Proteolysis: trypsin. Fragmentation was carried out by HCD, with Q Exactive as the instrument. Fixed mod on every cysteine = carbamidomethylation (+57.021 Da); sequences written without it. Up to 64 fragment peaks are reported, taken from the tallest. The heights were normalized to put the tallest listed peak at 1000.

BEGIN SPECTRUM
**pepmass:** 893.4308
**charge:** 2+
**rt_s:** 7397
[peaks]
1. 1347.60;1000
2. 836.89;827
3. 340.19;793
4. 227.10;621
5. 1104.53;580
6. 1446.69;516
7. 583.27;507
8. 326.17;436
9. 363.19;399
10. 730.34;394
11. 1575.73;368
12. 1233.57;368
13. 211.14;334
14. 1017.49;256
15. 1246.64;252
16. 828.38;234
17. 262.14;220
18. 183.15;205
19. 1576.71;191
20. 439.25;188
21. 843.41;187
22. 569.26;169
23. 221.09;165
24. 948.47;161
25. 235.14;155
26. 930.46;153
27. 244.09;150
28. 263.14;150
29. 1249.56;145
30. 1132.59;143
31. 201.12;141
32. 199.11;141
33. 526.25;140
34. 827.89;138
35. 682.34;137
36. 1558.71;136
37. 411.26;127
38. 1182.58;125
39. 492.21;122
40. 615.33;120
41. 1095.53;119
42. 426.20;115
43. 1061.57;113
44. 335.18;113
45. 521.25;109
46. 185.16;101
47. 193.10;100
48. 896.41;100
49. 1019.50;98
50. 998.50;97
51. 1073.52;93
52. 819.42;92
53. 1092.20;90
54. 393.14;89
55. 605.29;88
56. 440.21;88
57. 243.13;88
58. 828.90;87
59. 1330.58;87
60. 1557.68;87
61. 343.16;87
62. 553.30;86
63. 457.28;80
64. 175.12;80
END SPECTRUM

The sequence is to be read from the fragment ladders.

The neutral mass calculated from the precursor m/z 893.4308 and charge 2+ is 1784.847 Da.

y ladder, read from the C-terminal end, beginning with water plus a proton (19.018):
y2 262.14: +243.12 = a gap that could be D + K, or R + S
y3 363.19: +101.05 = T
y4 526.25: +163.06 = Y
y5 583.27: +57.02 = G
y6 730.34: +147.07 = F
y8 930.46: +200.12 = a gap that could be L/I + S, or T + V
y9 1017.49: +87.03 = S
y10 1104.53: +87.04 = S
y11 1233.57: +129.04 = E
y12 1347.60: +114.03 = N
y13 1446.69: +99.09 = V
y14 1575.73: +129.04 = E
From the final y ion to the full peptide (MH+): 210.12 = a gap that could be L/I + P

b ions: N-terminus first, starting mass one proton (1.007):
b2 211.14: +210.13 = a gap that could be L/I + P
b3 340.19: +129.05 = E
b4 439.25: +99.06 = V
b5 553.30: +114.05 = N
b6 682.34: +129.04 = E

These steps get as far as <gap 210.13>EVNESS<gap 200.12>FGYT<gap 243.12>, leaving the gaps open.

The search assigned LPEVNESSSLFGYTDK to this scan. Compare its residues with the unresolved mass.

LP accounts for the 210.13 gap (calc. 210.137).
SL accounts for the 200.12 gap (calc. 200.116).
DK accounts for the 243.12 gap (calc. 243.122).
The peptide's calculated mass is 1784.847 Da.

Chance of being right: 0.99
Assignments: 262.14 y2; 363.19 y3; 526.25 y4; 583.27 y5; 730.34 y6; 930.46 y8; 1017.49 y9; 1104.53 y10; 1233.57 y11; 1347.60 y12; 1446.69 y13; 1575.73 y14; 836.89 y15++; 211.14 b2; 340.19 b3; 439.25 b4; 553.30 b5; 682.34 b6; 1330.58 y12-NH3; 827.89 y15-H2O++; 828.38 y15-NH3++; 183.15 a2; 193.10 GY-CO internal; 199.11 PE-CO internal; 201.12 SL internal; 221.09 GY internal; 227.10 PE internal; 244.09 NE internal; 326.17 PEV internal; 343.16 EVN internal; 440.21 PEVN internal; 569.26 PEVNE internal